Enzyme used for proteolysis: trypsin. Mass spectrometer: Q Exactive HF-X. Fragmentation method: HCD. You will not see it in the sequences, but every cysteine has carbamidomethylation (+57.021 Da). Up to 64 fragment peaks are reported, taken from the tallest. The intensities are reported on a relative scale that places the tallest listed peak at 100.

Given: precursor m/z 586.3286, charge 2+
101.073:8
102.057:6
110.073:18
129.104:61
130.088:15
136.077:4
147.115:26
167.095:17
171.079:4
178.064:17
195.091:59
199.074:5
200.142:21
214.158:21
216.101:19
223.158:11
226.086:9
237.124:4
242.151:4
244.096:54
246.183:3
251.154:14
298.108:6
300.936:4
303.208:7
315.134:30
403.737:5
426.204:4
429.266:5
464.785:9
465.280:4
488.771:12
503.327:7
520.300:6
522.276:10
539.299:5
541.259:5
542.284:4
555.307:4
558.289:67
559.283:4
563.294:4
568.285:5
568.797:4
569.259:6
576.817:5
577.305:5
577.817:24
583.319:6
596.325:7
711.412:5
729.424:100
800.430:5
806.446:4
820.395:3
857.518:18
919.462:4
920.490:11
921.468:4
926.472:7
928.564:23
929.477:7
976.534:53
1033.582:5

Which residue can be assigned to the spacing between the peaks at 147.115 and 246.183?
The spacing comes out at 99.068. That corresponds to valine (V), residue mass 99.068.

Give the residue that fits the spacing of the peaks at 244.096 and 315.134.
The difference is 71.038, which corresponds to alanine (A), residue mass 71.037.

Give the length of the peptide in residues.
The peptide has 11 residues.

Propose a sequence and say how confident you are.
NEAKPESLGVK (almost certain)

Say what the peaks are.
y1 (147.115); y2 (246.183); y3 (303.208); y5 (503.327); y7 (729.424); y8 (857.518); y8++ (429.266); y9 (928.564); y9++ (464.785); b2 (244.096); b3 (315.134); b9 (926.472); y1-H2O (129.104); y1-NH3 (130.088); y7-H2O (711.412); y10-H2O++ (520.300); b2-H2O (226.086); b3-NH3 (298.108); b4-NH3 (426.204); b5-H2O (522.276); a2 (216.101); precursor-NH3++ (577.817); int(AK) (200.142); int(PESLGV) (583.319); imm. E (102.057)